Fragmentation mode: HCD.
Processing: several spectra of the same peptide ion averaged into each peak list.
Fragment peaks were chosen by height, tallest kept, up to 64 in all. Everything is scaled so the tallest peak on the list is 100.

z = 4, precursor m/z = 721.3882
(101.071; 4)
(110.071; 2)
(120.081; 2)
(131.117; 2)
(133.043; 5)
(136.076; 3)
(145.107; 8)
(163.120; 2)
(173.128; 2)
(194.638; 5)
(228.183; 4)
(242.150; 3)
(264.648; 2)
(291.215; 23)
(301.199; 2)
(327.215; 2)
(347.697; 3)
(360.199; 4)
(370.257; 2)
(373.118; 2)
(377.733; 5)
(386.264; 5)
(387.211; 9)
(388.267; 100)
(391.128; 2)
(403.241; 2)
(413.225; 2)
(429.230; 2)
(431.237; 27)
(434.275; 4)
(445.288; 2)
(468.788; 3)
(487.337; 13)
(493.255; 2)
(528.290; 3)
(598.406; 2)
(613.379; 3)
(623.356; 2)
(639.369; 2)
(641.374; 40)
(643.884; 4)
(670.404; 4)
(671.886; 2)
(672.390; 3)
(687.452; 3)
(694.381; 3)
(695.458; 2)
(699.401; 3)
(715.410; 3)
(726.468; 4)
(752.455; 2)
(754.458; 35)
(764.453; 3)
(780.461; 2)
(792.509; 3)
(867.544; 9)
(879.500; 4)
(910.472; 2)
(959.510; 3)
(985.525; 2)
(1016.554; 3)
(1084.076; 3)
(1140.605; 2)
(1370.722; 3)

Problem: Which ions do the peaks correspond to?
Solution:
  291.215 y1
  388.267 y2
  194.638 y2++
  487.337 y3
  687.452 y5
  360.199 b2
  431.237 b3
  528.290 b4
  641.374 b5
  754.458 b6
  867.544 b7
  370.257 y2-H2O
  643.884 y9-H3PO4++
  764.453 y11-H3PO4++
  879.500 y13-H3PO4++
  959.510 y14-H3PO4++
  413.225 b3-H2O
  403.241 a3
  613.379 a5
  726.468 a6
  242.150 internal-LQ
  373.118 internal-C[+57.0215]TE-H2O
  387.211 internal-IIC[+57.0215]
  391.128 internal-C[+57.0215]TE
  429.230 internal-ESIV
  101.071 immonium Q
  133.043 immonium C(cam)
  145.107 tag ion

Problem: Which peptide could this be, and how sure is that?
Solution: [+144.1021]-NTAPLIIC[+57.0215]TELQK[+144.1021]S[+79.9663]EESIVPK[+144.1021], 90%; [+144.1021]-NTAPLIIC[+57.0215]TELQK[+144.1021]SEES[+79.9663]IVPK[+144.1021], 5%
The doubt is over which residue is modified.

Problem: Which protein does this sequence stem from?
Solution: Erythroid membrane-associated protein (Ermap, Q9JLN5), residues 496 to 516.

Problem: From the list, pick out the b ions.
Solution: b2, b3, b4, b5, b6 and b7.